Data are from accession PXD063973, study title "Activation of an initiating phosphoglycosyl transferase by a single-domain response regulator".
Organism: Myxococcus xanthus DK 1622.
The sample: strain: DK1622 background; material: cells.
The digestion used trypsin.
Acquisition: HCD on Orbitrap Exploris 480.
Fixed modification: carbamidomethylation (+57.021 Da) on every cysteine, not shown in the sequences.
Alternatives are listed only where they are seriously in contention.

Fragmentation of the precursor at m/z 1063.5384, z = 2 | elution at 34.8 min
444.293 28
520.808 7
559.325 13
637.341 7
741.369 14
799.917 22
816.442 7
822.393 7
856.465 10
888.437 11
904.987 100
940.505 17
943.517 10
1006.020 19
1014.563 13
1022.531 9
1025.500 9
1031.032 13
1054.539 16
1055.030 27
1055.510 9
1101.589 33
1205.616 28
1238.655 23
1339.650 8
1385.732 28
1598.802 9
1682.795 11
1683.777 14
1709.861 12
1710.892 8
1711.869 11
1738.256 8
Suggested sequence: DMAPLGGVFHSAGVLDDGVLR
Match confidence: 0.99
Formula: C93H148N26O29S; Matched intensity: 75%; Protein: Non-ribosomal peptide synthase/polyketide synthase (MXAN_4299, Q1D4E9); Organism: Myxococcus xanthus; Precursor neutral mass: 2125.062 Da; Order not fixed by the main ion series: G6-V8, G13-V14, L15-D16, G18-R21
Peak annotations:
m/z 444.293: y4
m/z 559.325: y5
m/z 741.369: b8
m/z 799.917: y16 2+
m/z 856.465: y17 2+
m/z 888.437: b9
m/z 904.987: y18 2+
m/z 940.505: y19 2+
m/z 943.517: y9
m/z 1006.020: y20 2+
m/z 1014.563: y10
m/z 1025.500: b10
m/z 1054.539: precursor-H2O 2+
m/z 1055.030: precursor-NH3 2+
m/z 1101.589: y11
m/z 1238.655: y12
m/z 1339.650: b14
m/z 1385.732: y13
m/z 1598.802: y16
m/z 1682.795: b17